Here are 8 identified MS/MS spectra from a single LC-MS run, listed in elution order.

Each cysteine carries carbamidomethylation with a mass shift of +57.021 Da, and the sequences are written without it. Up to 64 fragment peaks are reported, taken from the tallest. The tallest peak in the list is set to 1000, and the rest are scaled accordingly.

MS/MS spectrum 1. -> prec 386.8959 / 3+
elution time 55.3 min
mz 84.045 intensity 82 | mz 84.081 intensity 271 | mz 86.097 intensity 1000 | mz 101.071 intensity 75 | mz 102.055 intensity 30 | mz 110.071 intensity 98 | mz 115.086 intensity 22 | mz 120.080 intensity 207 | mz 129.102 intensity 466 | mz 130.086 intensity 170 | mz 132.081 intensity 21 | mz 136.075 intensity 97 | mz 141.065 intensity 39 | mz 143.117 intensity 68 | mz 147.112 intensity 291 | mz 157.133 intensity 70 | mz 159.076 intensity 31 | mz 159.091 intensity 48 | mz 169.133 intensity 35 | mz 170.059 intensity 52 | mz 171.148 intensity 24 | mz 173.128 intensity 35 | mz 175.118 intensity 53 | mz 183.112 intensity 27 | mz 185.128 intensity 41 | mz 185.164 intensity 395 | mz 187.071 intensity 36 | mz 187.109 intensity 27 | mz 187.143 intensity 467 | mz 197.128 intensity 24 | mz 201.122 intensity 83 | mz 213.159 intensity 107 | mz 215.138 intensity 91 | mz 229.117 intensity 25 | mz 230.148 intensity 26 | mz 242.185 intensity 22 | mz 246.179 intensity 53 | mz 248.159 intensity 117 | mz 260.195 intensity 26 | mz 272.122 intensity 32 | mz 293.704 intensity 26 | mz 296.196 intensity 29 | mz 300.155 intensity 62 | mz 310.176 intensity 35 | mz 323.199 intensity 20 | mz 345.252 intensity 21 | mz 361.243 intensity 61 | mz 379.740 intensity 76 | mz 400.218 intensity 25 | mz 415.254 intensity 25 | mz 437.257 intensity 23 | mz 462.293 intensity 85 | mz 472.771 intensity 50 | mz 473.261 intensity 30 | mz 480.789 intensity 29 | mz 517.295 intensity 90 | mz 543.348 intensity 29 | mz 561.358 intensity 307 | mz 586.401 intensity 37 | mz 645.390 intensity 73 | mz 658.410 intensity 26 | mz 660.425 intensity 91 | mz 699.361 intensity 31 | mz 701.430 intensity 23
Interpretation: TLADLKGDVVK [secure]
Error: +0.2 ppm
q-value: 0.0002
Identified fragments: 147.11 y1 +K | 246.18 y2 +V | 345.25 y3 +V | 173.13 y3++ | 517.30 y5 +GD | 645.39 y6 +K | 323.20 y6++ | 379.74 y7++ +L | 437.26 y8++ +D | 472.77 y9++ +A | 215.14 b2 +TL | 129.10 y1-H2O | 130.09 y1-NH3 | 197.13 b2-H2O | 187.14 a2 | 157.13 int(LA-CO) | 159.08 int(AD-CO) | 185.13 int(LA) | 187.07 int(AD) | 201.12 int(DL-CO) | 229.12 int(DL) | 242.19 int(LK) | 272.12 int(GDV) | 300.16 int(LAD) | 400.22 int(KGDV) | 84.08 Imm-K-NH3 | 86.10 Imm-L/I

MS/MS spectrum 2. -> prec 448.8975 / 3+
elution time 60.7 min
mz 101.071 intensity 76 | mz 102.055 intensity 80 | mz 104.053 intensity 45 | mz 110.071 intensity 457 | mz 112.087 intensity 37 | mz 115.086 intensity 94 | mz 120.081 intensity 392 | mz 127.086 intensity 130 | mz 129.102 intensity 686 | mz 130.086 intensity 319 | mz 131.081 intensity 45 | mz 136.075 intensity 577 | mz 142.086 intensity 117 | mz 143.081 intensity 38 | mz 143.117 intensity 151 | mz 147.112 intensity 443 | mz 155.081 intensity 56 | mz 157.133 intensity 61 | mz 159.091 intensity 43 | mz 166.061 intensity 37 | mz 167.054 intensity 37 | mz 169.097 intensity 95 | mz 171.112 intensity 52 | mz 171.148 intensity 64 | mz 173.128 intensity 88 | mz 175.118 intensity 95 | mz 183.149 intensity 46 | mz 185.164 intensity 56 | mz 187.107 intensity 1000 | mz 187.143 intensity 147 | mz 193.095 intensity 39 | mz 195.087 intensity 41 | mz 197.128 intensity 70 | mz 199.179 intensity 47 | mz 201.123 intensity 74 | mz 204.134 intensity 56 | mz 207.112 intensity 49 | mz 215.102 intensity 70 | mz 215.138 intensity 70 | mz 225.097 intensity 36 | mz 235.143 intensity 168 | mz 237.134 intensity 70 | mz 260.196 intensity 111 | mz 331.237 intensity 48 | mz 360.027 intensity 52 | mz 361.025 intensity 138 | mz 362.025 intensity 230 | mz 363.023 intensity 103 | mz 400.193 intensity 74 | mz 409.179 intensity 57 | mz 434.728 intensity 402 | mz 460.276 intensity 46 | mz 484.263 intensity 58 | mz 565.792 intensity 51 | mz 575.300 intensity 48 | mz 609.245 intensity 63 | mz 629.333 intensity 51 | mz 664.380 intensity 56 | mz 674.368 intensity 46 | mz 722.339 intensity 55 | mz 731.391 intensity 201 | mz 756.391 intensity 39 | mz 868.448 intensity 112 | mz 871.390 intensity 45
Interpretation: DVYVHGVDEALK [secure]
Error: -1.1 ppm
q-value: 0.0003
Identified fragments: 147.11 y1 +K | 260.20 y2 +L | 331.24 y3 +A | 460.28 y4 +E | 575.30 y5 +D | 674.37 y6 +V | 731.39 y7 +G | 868.45 y8 +H | 434.73 y8++ | 484.26 y9++ +V | 565.79 y10++ +Y | 215.10 b2 +DV | 129.10 y1-H2O | 130.09 y1-NH3 | 187.11 a2 | 195.09 int(HG) | 237.13 int(VH) | 400.19 int(YVH) | 409.18 int(HGVD) | 102.06 Imm-E | 110.07 Imm-H | 136.08 Imm-Y

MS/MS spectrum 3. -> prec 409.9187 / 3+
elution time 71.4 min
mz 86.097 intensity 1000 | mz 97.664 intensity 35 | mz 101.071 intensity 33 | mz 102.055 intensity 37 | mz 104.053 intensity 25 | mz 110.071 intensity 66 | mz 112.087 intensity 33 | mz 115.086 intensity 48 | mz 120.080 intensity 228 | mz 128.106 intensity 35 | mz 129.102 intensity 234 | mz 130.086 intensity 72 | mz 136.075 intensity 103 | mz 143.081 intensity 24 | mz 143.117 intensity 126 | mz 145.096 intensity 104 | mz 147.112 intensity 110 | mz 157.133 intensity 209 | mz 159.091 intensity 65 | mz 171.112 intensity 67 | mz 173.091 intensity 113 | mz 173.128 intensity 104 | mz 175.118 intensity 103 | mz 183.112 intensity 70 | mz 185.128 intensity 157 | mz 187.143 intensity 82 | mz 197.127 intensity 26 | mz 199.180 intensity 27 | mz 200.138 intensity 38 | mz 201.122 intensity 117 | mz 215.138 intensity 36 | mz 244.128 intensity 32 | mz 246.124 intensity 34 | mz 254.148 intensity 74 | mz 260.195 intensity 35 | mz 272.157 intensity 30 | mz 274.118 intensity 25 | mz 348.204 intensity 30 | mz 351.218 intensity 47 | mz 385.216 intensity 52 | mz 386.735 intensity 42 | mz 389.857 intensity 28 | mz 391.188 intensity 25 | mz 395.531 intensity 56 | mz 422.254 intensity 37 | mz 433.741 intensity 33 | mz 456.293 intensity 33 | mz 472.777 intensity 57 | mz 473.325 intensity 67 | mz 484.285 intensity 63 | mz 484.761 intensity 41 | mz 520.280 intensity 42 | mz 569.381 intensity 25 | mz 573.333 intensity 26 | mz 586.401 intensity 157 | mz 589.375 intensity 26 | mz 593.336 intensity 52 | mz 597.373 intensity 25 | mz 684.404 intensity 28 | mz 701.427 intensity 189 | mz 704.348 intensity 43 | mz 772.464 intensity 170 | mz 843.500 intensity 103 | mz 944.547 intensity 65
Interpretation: LAVTAADLLRGK [secure]
Error: -0.3 ppm
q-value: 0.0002
Identified fragments: 147.11 y1 +K | 586.40 y5 | 701.43 y6 +D | 351.22 y6++ | 772.46 y7 +A | 386.74 y7++ | 843.50 y8 +A | 422.25 y8++ | 944.55 y9 +T | 472.78 y9++ | 185.13 b2 +LA | 129.10 y1-H2O | 130.09 y1-NH3 | 456.29 y4-NH3 | 684.40 y6-NH3 | 157.13 a2 | 115.09 int(AA-CO) | 143.08 int(AA) | 143.12 int(AV-CO) | 145.10 int(TA-CO) | 171.11 int(AV) | 173.09 int(TA) | 173.13 int(VT-CO) | 183.11 int(VT-H2O) | 201.12 int(VT) | 244.13 int(TAA) | 86.10 Imm-L/I | 112.09 Imm-R-NH3

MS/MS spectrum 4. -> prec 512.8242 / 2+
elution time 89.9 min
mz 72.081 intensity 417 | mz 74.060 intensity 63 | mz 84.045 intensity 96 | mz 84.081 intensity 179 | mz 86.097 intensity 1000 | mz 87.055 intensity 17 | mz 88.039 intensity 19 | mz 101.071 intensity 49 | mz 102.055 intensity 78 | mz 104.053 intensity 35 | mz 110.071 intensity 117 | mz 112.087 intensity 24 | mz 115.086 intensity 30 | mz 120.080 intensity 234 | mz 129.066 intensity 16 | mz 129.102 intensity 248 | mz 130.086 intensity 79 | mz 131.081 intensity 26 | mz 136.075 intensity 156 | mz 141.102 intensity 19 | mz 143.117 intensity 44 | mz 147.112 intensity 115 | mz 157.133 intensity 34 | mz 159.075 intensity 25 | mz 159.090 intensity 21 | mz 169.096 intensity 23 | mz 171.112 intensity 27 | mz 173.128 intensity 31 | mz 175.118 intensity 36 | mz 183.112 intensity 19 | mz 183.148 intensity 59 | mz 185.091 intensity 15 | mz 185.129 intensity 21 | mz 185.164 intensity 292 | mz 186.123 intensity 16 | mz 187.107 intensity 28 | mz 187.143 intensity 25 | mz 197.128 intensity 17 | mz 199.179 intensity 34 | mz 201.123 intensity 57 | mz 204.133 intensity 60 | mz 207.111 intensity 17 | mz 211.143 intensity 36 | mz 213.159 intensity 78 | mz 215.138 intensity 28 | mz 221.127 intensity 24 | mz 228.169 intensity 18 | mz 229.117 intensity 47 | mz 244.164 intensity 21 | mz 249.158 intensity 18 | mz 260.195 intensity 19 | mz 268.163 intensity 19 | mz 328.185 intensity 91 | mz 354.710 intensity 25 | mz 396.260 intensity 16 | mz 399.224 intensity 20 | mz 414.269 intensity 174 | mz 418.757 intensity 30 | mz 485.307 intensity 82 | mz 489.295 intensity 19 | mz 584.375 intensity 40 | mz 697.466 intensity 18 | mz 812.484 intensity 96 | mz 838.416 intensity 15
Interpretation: VIDLVAPIGK [secure]
Error: +1.0 ppm
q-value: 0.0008
Identified fragments: 147.11 y1 +K | 204.13 y2 +G | 414.27 y4 +PI | 485.31 y5 +A | 584.38 y6 +V | 812.48 y8 +DL | 213.16 b2 +VI | 328.19 b3 +D | 129.10 y1-H2O | 130.09 y1-NH3 | 186.12 y2-H2O | 187.11 y2-NH3 | 396.26 y4-H2O | 185.16 a2 | 141.10 int(AP-CO) | 143.12 int(VA-CO) | 169.10 int(AP) | 171.11 int(VA) | 183.15 int(PI-CO) | 201.12 int(ID-CO) | 211.14 int(PI) | 229.12 int(ID) | 268.16 int(VAP) | 399.22 int(DLVA) | 72.08 Imm-V | 84.08 Imm-K-NH3 | 86.10 Imm-L/I | 88.04 Imm-D

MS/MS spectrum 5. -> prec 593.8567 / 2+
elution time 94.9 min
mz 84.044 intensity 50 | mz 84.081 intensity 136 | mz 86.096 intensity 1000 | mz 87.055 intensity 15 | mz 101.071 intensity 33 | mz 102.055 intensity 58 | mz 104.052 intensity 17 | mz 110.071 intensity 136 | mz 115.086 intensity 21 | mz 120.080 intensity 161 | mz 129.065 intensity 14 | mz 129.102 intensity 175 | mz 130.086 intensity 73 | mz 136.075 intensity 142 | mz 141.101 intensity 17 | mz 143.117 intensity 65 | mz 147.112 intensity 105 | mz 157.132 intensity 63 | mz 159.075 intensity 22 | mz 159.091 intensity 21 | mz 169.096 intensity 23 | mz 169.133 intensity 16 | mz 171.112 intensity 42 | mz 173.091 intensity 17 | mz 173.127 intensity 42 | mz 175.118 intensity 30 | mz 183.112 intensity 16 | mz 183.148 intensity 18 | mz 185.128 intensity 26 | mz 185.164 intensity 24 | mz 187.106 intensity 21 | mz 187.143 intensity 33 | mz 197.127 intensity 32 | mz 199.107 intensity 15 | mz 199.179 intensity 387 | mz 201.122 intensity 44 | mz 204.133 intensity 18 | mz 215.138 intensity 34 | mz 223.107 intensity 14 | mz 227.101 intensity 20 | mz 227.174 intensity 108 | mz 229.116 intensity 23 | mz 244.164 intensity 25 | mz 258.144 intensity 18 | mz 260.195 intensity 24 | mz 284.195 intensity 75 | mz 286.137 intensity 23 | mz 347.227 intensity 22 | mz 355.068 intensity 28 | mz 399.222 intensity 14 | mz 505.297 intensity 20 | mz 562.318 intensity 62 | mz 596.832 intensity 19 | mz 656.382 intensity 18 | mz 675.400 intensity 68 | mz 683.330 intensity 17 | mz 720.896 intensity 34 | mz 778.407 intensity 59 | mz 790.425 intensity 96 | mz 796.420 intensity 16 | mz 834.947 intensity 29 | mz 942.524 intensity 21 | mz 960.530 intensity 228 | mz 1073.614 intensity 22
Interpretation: IIGIDLGGTSIK [secure]
Error: +1.6 ppm
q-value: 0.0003
Identified fragments: 147.11 y1 +K | 260.20 y2 +I | 347.23 y3 +S | 505.30 y5 +GT | 562.32 y6 +G | 675.40 y7 +L | 790.43 y8 +D | 960.53 y10 +GI | 1073.61 y11 +I | 227.17 b2 +II | 284.20 b3 +G | 129.10 y1-H2O | 130.09 y1-NH3 | 942.52 y10-H2O | 199.18 a2 | 143.12 int(IG-CO) | 159.08 int(GT) | 171.11 int(IG) | 173.13 int(SI-CO) | 183.11 int(SI-H2O) | 201.12 int(SI) | 229.12 int(ID) | 286.14 int(GID) | 399.22 int(IGID) | 84.08 Imm-K-NH3 | 86.10 Imm-L/I

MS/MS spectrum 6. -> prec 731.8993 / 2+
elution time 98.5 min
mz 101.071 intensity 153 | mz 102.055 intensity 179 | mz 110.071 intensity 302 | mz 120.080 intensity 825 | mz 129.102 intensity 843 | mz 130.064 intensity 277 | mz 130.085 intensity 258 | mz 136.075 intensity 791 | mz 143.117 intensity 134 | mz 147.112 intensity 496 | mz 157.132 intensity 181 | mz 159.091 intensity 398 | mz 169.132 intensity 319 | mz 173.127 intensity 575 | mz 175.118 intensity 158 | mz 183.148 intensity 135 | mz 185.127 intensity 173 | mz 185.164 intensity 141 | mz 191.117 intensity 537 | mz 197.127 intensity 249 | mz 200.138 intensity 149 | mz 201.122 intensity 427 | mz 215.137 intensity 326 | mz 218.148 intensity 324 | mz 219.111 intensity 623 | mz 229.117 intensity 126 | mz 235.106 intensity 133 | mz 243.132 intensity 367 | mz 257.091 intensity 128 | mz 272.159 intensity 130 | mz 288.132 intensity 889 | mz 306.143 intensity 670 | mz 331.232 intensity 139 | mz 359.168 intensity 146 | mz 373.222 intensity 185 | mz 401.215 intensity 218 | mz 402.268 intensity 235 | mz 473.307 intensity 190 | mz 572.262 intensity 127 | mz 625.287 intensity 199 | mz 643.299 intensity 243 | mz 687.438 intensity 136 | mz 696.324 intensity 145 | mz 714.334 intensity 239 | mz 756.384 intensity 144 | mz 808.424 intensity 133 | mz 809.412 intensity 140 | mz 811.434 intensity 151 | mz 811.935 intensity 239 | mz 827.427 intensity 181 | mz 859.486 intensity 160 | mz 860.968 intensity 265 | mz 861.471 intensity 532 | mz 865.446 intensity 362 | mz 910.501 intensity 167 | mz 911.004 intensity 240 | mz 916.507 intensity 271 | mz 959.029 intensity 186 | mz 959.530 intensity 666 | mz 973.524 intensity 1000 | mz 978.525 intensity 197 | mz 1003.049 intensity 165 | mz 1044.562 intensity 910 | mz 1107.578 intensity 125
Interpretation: AFSIAGGGDTLAAIAK [secure]
Error: +0.9 ppm
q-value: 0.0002
Identified fragments: 147.11 y1 +K | 218.15 y2 +A | 331.23 y3 +I | 402.27 y4 +A | 473.31 y5 +A | 687.44 y7 +TL | 859.49 y9 +GD | 916.51 y10 +G | 973.52 y11 +G | 1044.56 y12 +A | 219.11 b2 +AF | 306.14 b3 +S | 129.10 y1-H2O | 130.09 y1-NH3 | 200.14 y2-H2O | 201.12 y2-NH3 | 288.13 b3-H2O | 401.22 b4-H2O | 191.12 a2 | 157.13 int(IA-CO) | 185.13 int(IA) | 197.13 int(TL-H2O) | 215.14 int(TL) | 235.11 int(FS) | 272.16 int(SIA) | 120.08 Imm-F

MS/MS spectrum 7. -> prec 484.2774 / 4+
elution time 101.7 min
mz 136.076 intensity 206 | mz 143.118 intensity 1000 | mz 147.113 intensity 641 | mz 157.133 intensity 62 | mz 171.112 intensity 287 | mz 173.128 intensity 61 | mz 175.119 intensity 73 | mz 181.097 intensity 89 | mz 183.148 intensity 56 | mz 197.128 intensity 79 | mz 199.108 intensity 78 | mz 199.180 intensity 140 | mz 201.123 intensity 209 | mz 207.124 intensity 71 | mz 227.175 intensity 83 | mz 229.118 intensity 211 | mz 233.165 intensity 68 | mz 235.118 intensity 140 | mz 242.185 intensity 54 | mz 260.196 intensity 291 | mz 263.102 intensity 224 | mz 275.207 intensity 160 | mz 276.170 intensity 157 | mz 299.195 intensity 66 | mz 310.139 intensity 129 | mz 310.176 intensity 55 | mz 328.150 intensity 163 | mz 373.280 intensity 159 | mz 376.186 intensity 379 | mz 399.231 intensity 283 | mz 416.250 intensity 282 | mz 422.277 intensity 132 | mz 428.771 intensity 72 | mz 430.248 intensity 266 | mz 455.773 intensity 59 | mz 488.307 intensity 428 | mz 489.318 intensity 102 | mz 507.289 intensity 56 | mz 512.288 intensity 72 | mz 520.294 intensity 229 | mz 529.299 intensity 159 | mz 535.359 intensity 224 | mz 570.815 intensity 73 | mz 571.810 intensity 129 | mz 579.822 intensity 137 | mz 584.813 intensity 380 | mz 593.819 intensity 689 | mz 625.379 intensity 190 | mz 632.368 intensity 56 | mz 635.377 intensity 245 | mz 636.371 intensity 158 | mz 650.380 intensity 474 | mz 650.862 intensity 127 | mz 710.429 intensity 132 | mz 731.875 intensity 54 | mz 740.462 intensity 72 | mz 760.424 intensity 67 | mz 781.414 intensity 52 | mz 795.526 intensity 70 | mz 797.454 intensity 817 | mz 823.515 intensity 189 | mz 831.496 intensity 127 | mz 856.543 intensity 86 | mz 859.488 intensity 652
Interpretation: VQRQLPHPTEIFDLIK [secure]
Error: +1.0 ppm
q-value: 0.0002
Identified fragments: 147.11 y1 +K | 260.20 y2 +I | 373.28 y3 +L | 488.31 y4 +D | 635.38 y5 +F | 512.29 b4 | 625.38 b5 +L | 859.49 b7 +PH | 430.25 b7++ | 529.30 b9++ +PT | 593.82 b10++ +E | 781.41 b13++ +IFD | 242.19 y2-H2O | 520.29 b9-H2O++ | 584.81 b10-H2O++ | 831.50 a7 | 310.14 int(PTE-H2O) | 328.15 int(PTE) | 376.19 int(IFD)

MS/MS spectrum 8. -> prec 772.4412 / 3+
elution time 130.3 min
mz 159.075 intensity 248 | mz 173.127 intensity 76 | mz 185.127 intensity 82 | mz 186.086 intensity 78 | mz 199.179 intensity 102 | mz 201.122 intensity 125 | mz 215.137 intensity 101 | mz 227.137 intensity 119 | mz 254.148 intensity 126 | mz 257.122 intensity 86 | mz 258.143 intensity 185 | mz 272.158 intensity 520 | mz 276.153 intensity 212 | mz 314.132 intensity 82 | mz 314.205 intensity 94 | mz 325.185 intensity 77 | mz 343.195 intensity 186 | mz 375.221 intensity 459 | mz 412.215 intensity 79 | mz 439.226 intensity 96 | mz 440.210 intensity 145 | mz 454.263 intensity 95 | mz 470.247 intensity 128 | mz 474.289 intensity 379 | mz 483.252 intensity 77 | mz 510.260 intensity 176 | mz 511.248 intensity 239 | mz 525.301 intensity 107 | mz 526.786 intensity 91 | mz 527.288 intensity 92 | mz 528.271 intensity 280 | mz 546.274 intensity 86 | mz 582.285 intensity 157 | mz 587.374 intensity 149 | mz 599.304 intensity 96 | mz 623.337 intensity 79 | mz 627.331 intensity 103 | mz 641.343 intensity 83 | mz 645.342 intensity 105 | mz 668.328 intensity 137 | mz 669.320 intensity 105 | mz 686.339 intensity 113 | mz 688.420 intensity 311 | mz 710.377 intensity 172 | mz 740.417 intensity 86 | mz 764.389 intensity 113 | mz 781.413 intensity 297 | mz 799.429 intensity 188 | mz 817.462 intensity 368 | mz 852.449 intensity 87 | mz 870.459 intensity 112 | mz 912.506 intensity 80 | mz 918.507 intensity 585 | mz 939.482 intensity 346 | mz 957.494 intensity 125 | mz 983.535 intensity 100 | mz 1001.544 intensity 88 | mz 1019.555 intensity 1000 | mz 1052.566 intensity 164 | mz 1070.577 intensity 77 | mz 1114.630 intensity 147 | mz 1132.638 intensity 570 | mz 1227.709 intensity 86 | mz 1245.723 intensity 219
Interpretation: SALANAASIASLLLTTETLVVEK [secure]
Error: +1.0 ppm
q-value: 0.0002
Identified fragments: 276.15 y2 +EK | 375.22 y3 +V | 474.29 y4 +V | 587.37 y5 +L | 688.42 y6 +T | 817.46 y7 +E | 918.51 y8 +T | 1019.56 y9 +T | 1132.64 y10 +L | 1245.72 y11 +L | 1114.63 y22++ | 159.08 b2 +SA | 272.16 b3 +L | 343.20 b4 +A | 528.27 b6 +NA | 686.34 b8 +AS | 799.43 b9 +I | 870.46 b10 +A | 957.49 b11 +S | 1070.58 b12 +L | 258.14 y2-H2O | 1001.54 y9-H2O | 1227.71 y11-H2O | 254.15 b3-H2O | 325.19 b4-H2O | 439.23 b5-H2O | 440.21 b5-NH3 | 510.26 b6-H2O | 511.25 b6-NH3 | 582.29 b7-NH3 | 668.33 b8-H2O | 669.32 b8-NH3 | 781.41 b9-H2O | 852.45 b10-H2O | 939.48 b11-H2O | 1052.57 b12-H2O | 173.13 int(SI-CO) | 185.13 int(AL) | 186.09 int(AN) | 201.12 int(SI) | 215.14 int(LT) | 257.12 int(ANA) | 314.21 int(SLL)

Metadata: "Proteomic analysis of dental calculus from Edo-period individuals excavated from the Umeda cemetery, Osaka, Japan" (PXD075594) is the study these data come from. Experimental condition: organism: Homo sapiens; material: dental calculus (archaeological). The peptides result from digestion with trypsin. Precursors were fragmented using HCD; instrument: Q Exactive Plus.